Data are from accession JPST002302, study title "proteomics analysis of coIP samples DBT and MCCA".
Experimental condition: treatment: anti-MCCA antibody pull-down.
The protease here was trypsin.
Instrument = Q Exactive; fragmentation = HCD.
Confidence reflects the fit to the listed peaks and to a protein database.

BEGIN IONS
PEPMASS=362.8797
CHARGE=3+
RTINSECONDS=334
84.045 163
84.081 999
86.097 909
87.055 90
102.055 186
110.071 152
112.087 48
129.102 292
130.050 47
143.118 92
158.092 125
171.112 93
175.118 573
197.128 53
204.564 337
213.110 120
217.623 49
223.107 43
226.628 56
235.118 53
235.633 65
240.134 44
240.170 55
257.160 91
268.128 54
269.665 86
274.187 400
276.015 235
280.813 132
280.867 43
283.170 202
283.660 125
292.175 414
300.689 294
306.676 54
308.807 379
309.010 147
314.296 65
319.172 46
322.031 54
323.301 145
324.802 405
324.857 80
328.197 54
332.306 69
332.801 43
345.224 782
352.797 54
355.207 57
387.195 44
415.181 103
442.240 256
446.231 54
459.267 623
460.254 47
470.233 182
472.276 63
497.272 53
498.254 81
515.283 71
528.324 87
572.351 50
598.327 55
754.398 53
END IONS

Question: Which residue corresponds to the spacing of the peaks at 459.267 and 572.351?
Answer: Gap: 113.084 | Match: leucine or isoleucine (L/I) | Residue mass: 113.084

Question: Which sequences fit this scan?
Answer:
* KKEELNAVR: 0.99

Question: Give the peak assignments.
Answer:
84.081: imm. K-NH3
86.097: imm. L/I
345.224: y3
459.267: y4
175.118: y1
274.187: y2
129.102: b2²⁺
442.240: y4-NH3
102.055: imm. E
84.045: imm. E-H2O
158.092: y1-NH3
171.112: int AV
143.118: int AV-CO
257.160: y2-NH3
87.055: imm. N
498.254: b4-NH3
515.283: b4
240.170: b2-NH3
328.197: y3-NH3
497.272: b4-H2O
572.351: y5
112.087: imm. R-NH3